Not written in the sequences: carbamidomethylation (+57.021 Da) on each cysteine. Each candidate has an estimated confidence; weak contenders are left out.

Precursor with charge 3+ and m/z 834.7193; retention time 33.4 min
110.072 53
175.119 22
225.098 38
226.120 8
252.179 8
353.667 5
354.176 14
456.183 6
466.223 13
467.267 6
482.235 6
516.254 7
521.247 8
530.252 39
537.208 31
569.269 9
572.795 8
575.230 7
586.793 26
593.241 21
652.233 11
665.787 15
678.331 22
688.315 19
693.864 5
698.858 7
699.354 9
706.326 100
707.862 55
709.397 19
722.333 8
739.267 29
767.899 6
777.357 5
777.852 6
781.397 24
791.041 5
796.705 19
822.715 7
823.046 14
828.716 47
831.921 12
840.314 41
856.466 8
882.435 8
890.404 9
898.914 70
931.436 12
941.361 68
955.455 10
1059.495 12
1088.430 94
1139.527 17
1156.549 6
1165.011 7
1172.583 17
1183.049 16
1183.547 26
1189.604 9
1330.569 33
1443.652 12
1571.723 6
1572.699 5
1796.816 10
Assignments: [(110.072, "H immonium"), (225.098, "b2"), (226.120, "int(PQ)"), (353.667, "b7 2+"), (354.176, "int(PQQ)"), (456.183, "b5"), (466.223, "b9 2+"), (521.247, "b10-H2O 2+"), (530.252, "b10 2+"), (575.230, "b6-H2O"), (586.793, "b11 2+"), (593.241, "b6"), (678.331, "a7"), (688.315, "b7-H2O"), (706.326, "b7"), (722.333, "y12 2+"), (777.357, "y13-H2O 2+"), (777.852, "y13-NH3 2+"), (828.716, "p-H2O 3+"), (890.404, "y15-NH3 2+"), (898.914, "y15 2+"), (931.436, "b9"), (955.455, "y16 2+"), (1059.495, "b10"), (1139.527, "y20 2+"), (1172.583, "b11"), (1183.049, "y21 2+"), (1183.547, "y21 2+ isotope"), (1330.569, "y11"), (1443.652, "y12"), (1571.723, "y13"), (1796.816, "y15")]
Proposed sequence: HSGSSHLPQQLKFTTSDSCDR(cit)I (confidence 90%)
PTMs: citrullination on R21 | Calculated monoisotopic mass: 2501.1605 Da | Mass error: -9.8 ppm | Backbone bonds with an ion: 8 of 21 | Source protein: TLE family member 5 (TLE5, Q08117) | Residues: 8-29 | Organism: Homo sapiens | Measured neutral mass: 2501.136 Da | Order not shown by the fragments: G3-S5, P8-Q9, K12-I22

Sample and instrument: This one is from Homo sapiens. The sample: strain: Jurkat; extract: K-GG peptide immunoprecipitation; method: SILAC triple labelling (light/medium/heavy), basic reversed-phase fractionation; fraction: basic reversed-phase fraction 4. The spectra were recorded with HCD fragmentation.